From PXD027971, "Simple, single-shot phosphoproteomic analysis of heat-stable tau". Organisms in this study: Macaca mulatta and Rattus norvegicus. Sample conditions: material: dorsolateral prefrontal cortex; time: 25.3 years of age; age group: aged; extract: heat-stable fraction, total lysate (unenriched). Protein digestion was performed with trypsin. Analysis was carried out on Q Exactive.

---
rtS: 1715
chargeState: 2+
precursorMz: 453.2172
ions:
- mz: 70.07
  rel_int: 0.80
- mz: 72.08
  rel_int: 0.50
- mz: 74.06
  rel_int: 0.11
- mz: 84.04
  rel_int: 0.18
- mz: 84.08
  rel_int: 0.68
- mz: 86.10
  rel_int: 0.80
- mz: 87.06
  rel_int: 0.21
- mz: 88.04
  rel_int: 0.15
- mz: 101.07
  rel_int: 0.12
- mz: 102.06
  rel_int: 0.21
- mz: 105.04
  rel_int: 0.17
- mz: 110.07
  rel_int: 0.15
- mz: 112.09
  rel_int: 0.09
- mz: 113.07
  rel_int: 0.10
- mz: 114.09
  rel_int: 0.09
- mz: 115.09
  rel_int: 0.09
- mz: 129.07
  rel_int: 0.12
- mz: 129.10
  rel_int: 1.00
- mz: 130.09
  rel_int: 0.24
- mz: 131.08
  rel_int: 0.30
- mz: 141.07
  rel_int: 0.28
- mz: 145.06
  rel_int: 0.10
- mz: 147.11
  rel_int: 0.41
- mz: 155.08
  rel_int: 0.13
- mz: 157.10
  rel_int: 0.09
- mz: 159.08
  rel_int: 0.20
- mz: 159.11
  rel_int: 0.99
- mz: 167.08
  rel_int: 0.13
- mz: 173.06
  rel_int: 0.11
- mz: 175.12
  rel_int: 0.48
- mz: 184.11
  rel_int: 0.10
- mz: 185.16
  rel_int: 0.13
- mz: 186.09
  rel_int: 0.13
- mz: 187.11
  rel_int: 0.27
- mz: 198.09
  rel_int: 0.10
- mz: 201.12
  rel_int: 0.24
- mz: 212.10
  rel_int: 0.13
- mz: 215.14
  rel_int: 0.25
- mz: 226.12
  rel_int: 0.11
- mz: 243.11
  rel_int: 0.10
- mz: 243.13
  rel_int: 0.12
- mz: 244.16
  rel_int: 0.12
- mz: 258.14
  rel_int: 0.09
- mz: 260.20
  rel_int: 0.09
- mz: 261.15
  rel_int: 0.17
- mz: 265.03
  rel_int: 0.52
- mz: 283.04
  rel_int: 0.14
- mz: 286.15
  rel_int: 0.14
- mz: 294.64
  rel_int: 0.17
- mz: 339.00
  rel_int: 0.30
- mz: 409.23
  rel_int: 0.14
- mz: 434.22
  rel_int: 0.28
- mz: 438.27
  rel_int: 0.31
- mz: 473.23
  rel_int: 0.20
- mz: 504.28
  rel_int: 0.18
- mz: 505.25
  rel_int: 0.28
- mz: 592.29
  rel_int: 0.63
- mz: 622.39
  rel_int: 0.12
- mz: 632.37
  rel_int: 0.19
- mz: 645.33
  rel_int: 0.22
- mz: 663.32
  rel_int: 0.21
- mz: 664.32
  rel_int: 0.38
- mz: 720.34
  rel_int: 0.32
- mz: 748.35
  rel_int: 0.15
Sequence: GGAGASAGVCR
Confidence: 99%
Alternatives: nothing close
Elemental formula: C34H60N14O13S; Calculated monoisotopic mass: 904.4185 Da; Error: +1.5 ppm; Order taken from the database: G1-A3, G8-C10
Matched peaks:
72.08 → immonium V
87.06 → a2
112.09 → immonium R-17
175.12 → y1
186.09 → b3
243.11 → b4
434.22 → y4
505.25 → y5
592.29 → y6
663.32 → y7
720.34 → y8